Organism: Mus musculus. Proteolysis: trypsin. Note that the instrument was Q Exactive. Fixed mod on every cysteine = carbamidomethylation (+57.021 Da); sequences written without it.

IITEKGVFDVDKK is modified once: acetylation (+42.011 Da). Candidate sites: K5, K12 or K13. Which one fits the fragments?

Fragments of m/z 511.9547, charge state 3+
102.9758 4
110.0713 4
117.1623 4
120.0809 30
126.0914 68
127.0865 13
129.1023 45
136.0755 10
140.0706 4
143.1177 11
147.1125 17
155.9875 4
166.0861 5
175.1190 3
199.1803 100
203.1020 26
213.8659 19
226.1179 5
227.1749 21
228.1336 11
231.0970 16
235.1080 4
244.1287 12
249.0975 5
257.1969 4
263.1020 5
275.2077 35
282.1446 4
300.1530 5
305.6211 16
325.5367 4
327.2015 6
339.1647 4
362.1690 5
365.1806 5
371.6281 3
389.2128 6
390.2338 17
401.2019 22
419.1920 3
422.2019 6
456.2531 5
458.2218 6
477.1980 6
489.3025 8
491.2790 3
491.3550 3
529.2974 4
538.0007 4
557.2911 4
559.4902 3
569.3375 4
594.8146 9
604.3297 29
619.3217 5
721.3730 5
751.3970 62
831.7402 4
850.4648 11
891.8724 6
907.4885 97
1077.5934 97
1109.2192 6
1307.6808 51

y2 at 275.2077, y6 at 751.3970 and y8 at 907.4885 will fit K5 but will not fit K12. For y2 at 275.2077, y6 at 751.3970 and y8 at 907.4885, K5 gives a match and placement on K13 gives none. K5 is the modified position, so the peptide reads IITEK[Acetyl]GVFDVDKK.

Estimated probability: 99%
Ion assignments:
147.11,y1
275.21,y2
390.23,y3
489.30,y4
604.33,y5
751.40,y6
850.46,y7
907.49,y8
1077.59,y9
1307.68,y11
227.17,b2
129.10,y1-H2O
257.20,y2-H2O
594.81,y10-H2O^2
199.18,a2
203.10,internal TE-CO
228.13,internal K[Acetyl]G
231.10,internal TE
235.11,internal FD-CO
244.13,internal DK
263.10,internal FD
282.14,internal EK[Acetyl]-H2O
300.15,internal EK[Acetyl]
327.20,internal K[Acetyl]GV
362.17,internal VFD
401.20,internal TEK[Acetyl]
419.19,internal GVFD
458.22,internal TEK[Acetyl]G
477.20,internal FDVD
120.08,Imm-F
126.09,Imm-K(ac)-NH3
143.12,Imm-K(ac)